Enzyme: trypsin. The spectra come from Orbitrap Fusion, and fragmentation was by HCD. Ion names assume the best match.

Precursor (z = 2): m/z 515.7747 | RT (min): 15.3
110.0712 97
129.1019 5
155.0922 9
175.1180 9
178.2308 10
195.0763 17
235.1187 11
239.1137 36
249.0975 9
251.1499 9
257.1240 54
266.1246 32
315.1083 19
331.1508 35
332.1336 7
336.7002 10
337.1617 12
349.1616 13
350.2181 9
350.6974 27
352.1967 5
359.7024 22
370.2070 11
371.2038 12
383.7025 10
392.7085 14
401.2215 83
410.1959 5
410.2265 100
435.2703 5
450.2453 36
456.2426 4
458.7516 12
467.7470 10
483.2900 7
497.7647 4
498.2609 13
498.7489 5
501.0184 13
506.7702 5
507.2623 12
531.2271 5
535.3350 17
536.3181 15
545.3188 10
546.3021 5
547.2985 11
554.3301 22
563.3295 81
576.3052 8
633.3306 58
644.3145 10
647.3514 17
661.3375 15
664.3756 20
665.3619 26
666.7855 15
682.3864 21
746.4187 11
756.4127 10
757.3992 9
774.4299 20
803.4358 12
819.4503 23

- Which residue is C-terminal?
  T (threonine).

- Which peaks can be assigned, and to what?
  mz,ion
257.1240,y2
370.2070,y3
483.2900,y4
554.3301,y5
682.3864,y6
819.4503,y7
410.2265,y7^2
458.7516,y8^2
349.1616,b3
239.1137,b4^2
661.3375,b6
774.4299,b7
456.2426,b8^2
352.1967,y3-H2O
536.3181,y5-H2O
664.3756,y6-H2O
665.3619,y6-NH3
401.2215,y7-H2O^2
450.2453,y8-NH3^2
195.0763,b2-NH3
331.1508,b3-H2O
332.1336,b3-NH3
531.2271,b5-NH3
644.3145,b6-NH3
756.4127,b7-H2O
757.3992,b7-NH3
506.7702,precursor-H2O^2
507.2623,precursor-NH3^2
235.1187,internal PH
251.1499,internal LH
266.1246,internal HQ
337.1617,internal HQA
435.2703,internal ALLH
547.2985,internal PHQAL
110.0712,imm. H

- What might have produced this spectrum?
  NPHQALLHT
Assignment confidence: 99%